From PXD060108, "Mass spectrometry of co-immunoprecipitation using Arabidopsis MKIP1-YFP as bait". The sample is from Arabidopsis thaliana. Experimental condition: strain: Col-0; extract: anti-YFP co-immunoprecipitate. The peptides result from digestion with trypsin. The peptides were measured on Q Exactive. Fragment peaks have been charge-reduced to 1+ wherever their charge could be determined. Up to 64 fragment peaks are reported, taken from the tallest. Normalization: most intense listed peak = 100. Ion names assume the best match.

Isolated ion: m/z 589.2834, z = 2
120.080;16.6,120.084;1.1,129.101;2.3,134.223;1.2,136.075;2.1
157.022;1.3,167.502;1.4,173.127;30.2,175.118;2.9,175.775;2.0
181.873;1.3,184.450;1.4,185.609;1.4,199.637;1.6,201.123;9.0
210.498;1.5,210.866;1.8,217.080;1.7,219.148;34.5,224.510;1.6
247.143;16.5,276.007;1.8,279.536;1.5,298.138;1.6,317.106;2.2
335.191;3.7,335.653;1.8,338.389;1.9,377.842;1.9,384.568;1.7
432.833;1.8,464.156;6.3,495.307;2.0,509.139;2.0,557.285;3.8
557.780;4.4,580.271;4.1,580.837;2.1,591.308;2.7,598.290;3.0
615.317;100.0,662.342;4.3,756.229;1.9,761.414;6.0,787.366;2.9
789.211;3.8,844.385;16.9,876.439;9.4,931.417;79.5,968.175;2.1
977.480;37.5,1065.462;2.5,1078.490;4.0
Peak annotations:
mz,ion
175.118,y1 +R
615.317,y5
787.366,y7 +GD
844.385,y8 +G
931.417,y9 +S
1078.490,y10 +F
247.143,b2 +VF
598.290,y5-NH3
219.148,a2
580.271,parent-H2O++
317.106,internal SGGD
120.080,imm F
Ranked matches: {"VFSGGDPSQQR": "99%"}
Formula: C49H76N16O18
Calculated mass: 1176.5523 Da
Explained intensity: 62%
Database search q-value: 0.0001
Observed mass: 1176.552 Da
Order not shown by the fragments: G5-D6, P7-Q10